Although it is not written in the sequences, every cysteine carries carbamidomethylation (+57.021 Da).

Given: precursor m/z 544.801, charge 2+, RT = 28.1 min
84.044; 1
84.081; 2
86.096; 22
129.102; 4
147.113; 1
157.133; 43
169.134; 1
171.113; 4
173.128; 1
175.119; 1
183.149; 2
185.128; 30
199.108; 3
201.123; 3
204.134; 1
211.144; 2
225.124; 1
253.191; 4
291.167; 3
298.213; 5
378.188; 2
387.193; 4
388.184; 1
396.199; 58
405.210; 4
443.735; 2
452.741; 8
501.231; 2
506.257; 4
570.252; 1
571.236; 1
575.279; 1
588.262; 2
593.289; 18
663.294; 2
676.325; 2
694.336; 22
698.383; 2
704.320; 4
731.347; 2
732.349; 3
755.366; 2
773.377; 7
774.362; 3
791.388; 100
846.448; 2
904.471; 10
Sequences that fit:
* ALLPTSTNSGK (confident)
Formula: C46H81N13O17
Explained intensity: 91%
Bonds covered: 9 of 10
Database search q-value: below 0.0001
Protein: Rhodanese-like domain-containing protein 4 (KIW84_045442, A0A9D5ARR1)
Residues: 359-369
Stretches of unproven order: A1-L2
Matched peaks: y(8) = 791.388; y(8)²⁺ = 396.199; a(2) = 157.133; b(2) = 185.128; y(7) = 694.336; immonium L/I = 86.096; y(6) = 593.289; y(9) = 904.471; y(9)²⁺ = 452.741; y(8)-H2O = 773.377; b(3) = 298.213; y(5) = 506.257; int. PT-CO = 171.113; y(4) = 405.210; y(1)-H2O = 129.102; int. PT = 199.108; y(8)-NH3 = 774.362; y(3) = 291.167; y(7)-H2O = 676.325; int. PTSTN = 501.231; y(9)-H2O²⁺ = 443.735; int. LP-CO = 183.149; int. PTSTNS = 588.262; immonium K-NH3 = 84.081; int. LP = 211.144; y(1) = 147.113; y(2) = 204.134; y(6)-H2O = 575.279; y(4)-NH3 = 388.184

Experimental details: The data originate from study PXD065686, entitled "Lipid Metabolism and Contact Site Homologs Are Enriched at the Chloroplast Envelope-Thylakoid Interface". Taxonomy: Lathyrus oleraceus. The study asks how lipids move from the chloroplast envelope to the thylakoid membrane, testing for direct membrane contacts. Pea chloroplast membranes were split into inner envelope and thylakoid fractions and then separated on continuous sucrose gradients. Serial gradient fractions were profiled by proteomics to find proteins enriched in an intermediate-density membrane population. The protease used was trypsin. Note that the instrument was Orbitrap Eclipse.